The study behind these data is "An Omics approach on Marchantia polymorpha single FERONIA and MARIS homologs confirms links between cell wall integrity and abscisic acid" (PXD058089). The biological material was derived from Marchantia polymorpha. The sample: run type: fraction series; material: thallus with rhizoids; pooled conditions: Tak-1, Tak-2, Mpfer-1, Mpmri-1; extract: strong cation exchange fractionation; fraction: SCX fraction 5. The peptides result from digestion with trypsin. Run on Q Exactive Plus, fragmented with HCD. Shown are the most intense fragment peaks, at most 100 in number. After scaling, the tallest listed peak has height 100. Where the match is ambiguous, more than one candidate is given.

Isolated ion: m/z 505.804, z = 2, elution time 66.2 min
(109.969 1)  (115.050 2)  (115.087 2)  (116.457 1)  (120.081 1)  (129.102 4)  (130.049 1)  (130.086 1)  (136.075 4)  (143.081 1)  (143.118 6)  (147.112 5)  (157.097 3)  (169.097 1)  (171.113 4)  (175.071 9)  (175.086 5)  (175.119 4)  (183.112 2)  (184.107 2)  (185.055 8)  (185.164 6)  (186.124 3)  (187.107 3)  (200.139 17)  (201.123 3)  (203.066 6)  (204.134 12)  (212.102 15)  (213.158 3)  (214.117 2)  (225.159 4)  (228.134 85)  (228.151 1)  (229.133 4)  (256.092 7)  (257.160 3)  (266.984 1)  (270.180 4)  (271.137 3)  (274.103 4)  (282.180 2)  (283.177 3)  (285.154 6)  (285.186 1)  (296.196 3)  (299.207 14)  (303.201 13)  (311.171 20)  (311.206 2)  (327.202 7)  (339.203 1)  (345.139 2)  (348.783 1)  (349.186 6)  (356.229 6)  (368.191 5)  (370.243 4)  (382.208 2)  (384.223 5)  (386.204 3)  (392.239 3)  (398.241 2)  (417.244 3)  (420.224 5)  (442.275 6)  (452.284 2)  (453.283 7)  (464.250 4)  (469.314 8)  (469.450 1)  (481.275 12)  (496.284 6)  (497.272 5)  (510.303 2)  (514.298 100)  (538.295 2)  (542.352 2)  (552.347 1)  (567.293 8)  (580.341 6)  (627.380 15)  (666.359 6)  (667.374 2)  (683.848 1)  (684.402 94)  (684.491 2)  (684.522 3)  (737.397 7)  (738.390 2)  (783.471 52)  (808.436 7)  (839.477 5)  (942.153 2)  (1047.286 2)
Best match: GGIVGLPNVGK, firm, 99%
Monoisotopic mass: 1009.5920 Da | Share of listed intensity explained: 70%
Fragment assignments: 115.050 [b2], 129.102 [y1-H2O], 130.086 [y1-NH3], 143.118 [GI-CO internal], 147.112 [y1], 157.097 [VG internal], 171.113 [GI internal], 184.107 [PN-CO internal], 185.164 [IV-CO internal], 186.124 [y2-H2O], 187.107 [y2-NH3], 200.139 [a3], 204.134 [y2], 212.102 [PN internal], 213.158 [IV internal], 214.117 [NV internal], 228.134 [b3], 270.180 [GIV internal], 271.137 [NVG internal], 299.207 [a4], 303.201 [y3], 311.171 [PNV internal], 327.202 [b4], 356.229 [a5], 368.191 [PNVG internal], 382.208 [GLPN internal], 384.223 [b5], 392.239 [y8++], 417.244 [y4], 497.272 [y5-NH3], 514.298 [y5], 627.380 [y6], 667.374 [y7-NH3], 684.402 [y7], 783.471 [y8]